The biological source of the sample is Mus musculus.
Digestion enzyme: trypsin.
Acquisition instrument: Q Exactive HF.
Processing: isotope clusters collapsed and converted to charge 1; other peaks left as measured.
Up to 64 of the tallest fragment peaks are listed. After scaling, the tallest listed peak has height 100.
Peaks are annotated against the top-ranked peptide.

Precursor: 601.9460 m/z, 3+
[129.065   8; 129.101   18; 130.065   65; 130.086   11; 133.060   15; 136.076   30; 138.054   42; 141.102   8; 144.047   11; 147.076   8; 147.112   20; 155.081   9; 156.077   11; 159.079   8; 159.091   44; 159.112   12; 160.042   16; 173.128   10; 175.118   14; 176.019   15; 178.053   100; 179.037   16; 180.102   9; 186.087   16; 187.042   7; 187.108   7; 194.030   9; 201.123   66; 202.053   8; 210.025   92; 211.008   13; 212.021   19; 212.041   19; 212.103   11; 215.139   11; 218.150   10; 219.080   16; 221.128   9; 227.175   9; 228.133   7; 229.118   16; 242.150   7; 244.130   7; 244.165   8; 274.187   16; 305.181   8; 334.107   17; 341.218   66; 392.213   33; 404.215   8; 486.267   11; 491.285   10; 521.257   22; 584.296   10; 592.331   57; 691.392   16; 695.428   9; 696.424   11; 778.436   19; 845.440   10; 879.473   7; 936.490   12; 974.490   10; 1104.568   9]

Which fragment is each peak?
201.123 = y2-NH3 | 592.331 = y6 | 159.091 = imm. W | 392.213 = y4 | 136.076 = imm. Y | 147.112 = y1 | 778.436 = y8 | 129.101 = y1-H2O | 334.107 = b3 | 219.080 = b2 | 691.392 = y7 | 936.490 = y10 | 130.086 = y1-NH3 | 491.285 = y5 | 218.150 = y2 | 155.081 = b2-CH4SO | 1104.568 = y12-NH3 | 305.181 = y3 | 879.473 = y9

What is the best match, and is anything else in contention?
AM(ox)DYWGQGTSVTVSSAK
Confidence in the match: 0.99
Lower-ranked matches: nothing close

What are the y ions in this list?
y1, y2, y3, y4, y5, y6, y7, y8, y9 and y10.